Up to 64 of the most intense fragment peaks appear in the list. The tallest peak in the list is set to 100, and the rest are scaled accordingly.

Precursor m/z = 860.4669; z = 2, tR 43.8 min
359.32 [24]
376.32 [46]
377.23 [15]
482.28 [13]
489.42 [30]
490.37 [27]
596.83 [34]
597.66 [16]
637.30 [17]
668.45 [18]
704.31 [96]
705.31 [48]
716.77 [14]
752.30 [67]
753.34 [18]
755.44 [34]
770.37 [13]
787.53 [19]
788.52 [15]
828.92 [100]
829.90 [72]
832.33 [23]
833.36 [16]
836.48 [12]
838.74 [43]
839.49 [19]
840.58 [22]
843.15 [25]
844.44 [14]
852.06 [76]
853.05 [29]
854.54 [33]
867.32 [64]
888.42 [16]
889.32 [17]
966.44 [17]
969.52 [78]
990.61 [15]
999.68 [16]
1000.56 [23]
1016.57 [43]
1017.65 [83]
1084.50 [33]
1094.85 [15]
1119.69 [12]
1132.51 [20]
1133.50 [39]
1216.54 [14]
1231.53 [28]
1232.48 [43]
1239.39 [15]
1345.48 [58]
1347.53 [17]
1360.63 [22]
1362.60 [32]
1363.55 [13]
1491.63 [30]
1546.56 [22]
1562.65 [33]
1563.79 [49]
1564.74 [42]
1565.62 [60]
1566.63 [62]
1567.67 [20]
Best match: [TMT6plex]-MC[Nethylmaleimide]DQTAQVLK[TMT6plex]
How sure: very high, 99%
Molecular formula: C68[13C]8H128N16[15N]2O22S2
Calculated mass: 1718.9101 Da
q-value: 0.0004
Neutral mass: 1718.919 Da
Fragment assignments: y1 376.32, y2 489.42, y5 787.53, y6 888.42, y7 1016.57, b3 704.31, b4 832.33, b7 1132.51, b8 1231.53, y1-NH3 359.32, y7-NH3 999.68, y1 isotope 377.23, b3 isotope 705.31, b4 isotope 833.36

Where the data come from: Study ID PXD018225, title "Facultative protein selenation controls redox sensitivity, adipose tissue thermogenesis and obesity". The specimen is from Mus musculus. Proteins were proteolysed with trypsin. Measured on LTQ Orbitrap Velos (CID). Fragment tolerance: 0.5 m/z.